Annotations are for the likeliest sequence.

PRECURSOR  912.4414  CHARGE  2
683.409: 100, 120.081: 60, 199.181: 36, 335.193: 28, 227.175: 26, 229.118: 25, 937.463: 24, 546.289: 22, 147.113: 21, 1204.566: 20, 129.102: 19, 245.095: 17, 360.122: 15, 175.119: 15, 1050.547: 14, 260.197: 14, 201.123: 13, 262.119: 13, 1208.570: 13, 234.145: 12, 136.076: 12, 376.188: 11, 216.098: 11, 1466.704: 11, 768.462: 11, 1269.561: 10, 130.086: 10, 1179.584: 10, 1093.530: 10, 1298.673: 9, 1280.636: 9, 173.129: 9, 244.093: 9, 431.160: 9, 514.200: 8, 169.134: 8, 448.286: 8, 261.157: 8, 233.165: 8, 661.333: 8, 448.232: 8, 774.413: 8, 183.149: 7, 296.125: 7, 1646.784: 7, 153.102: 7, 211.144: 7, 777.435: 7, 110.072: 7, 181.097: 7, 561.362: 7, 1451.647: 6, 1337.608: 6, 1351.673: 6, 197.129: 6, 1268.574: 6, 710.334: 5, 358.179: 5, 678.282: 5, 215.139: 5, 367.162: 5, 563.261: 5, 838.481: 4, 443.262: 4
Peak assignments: 937.463 is y8 | 546.289 is y5 | 147.113 is y1 | 129.102 is y1-H2O | 360.122 is PM[+15.9949]D internal | 1050.547 is y9 | 260.197 is y2 | 136.076 is immonium Y | 1466.704 is y13 | 130.086 is y1-NH3 | 1179.584 is y10 | 1280.636 is y11 | 431.160 is PM[+15.9949]DA internal | 183.149 is a2 | 1646.784 is y15-CH4SO | 211.144 is b2 | 1351.673 is y12 | 710.334 is b7-CH4SO | 358.179 is b3
Top hit: IPM[+15.9949]DATEIYLDGNDLK
How sure: 99%
Elemental formula: C79H126N18O29S
Theoretical neutral mass: 1822.8659 Da
Cleavages seen: 10 of 15
Precursor neutral mass: 1822.868 Da
Residues whose order the peaks leave open: I1-P2, Y9-D11, G12-D14

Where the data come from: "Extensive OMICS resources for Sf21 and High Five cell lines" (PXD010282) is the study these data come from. Organisms in this study: Spodoptera frugiperda and Trichoplusia ni. Sample conditions: strain: Sf21; material: cells; extract: tryptic peptides, high pH reversed-phase prefractionated; method: MaxQuant Andromeda peak list, HCD FTMS. The digesting enzyme was trypsin. Peaks come from MaxQuant's processed lists, in which most multiply charged fragments are given as 1+.